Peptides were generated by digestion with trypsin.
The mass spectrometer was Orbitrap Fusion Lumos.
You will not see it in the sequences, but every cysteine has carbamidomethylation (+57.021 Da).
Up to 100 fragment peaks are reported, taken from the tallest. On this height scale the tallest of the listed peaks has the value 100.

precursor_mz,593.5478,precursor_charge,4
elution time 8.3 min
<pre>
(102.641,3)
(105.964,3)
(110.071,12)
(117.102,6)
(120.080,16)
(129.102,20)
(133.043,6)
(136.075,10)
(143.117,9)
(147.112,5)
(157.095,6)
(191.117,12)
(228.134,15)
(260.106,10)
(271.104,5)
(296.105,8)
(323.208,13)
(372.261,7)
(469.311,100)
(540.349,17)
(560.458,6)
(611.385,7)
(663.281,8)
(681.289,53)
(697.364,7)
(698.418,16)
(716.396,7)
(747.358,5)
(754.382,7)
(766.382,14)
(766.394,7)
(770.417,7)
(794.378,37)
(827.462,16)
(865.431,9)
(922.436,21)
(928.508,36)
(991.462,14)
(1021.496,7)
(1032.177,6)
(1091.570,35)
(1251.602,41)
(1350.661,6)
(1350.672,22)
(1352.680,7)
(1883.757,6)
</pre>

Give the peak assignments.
[(147.112, "y1 +K"), (372.261, "y3 +PK"), (469.311, "y4 +P"), (540.349, "y5 +A"), (611.385, "y6 +A"), (698.418, "y7 +S"), (827.462, "y8 +E"), (928.508, "y9 +T"), (1091.570, "y10 +Y"), (1251.602, "y11 +C"), (1350.672, "y12 +V"), (157.095, "b2 +GV"), (681.289, "b7"), (794.378, "b8 +L"), (922.436, "b10 +AG"), (1021.496, "b11 +V"), (663.281, "b7-H2O"), (991.462, "b20-H2O^2+"), (129.102, "a2"), (766.382, "a8"), (228.134, "internal-AGV"), (260.106, "internal-VC"), (323.208, "internal-PPK"), (110.071, "immonium H"), (133.043, "immonium C(cam)"), (136.075, "immonium Y")]

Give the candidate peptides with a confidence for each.
GVHNSEGLAGVVCYTESAAPPKK
Match confidence: 0.99
Lower-ranked matches: none found

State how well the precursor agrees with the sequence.
Calculated m/z: 593.5482; error: -0.7 ppm.

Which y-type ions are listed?
y1, y3, y4, y5, y6, y7, y8, y9, y10, y11 and y12.